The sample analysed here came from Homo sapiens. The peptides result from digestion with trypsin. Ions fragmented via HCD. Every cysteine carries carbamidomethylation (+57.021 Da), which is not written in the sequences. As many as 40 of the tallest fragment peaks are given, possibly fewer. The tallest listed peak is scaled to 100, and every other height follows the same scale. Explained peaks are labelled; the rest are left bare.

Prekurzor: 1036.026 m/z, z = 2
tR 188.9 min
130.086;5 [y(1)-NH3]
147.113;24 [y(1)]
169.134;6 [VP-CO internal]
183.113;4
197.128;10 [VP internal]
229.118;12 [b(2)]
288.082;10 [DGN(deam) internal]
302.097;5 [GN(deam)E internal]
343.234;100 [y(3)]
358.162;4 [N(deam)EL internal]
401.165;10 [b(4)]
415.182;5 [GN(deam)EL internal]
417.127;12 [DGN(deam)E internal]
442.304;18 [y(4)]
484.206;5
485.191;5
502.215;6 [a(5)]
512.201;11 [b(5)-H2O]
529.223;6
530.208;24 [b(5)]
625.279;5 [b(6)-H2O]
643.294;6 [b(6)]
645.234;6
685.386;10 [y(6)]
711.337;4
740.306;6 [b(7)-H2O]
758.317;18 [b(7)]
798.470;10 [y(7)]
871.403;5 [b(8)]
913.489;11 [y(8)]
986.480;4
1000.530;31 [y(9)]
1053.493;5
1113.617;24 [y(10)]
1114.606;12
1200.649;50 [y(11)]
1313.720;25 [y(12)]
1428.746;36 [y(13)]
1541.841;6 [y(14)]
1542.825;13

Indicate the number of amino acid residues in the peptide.
It contains 19 residues.

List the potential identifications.
* LDGN(deam)ELDLSLSDLNEVPVK (confident)

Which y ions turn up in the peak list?
y1, y3, y4, y6, y7, y8, y9, y10, y11, y12, y13 and y14.

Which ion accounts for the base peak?
At m/z 343.234: y(3), corresponding to the last 3 residues (PVK), charge 1+.

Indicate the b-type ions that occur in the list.
b2, b4, b5, b6, b7 and b8.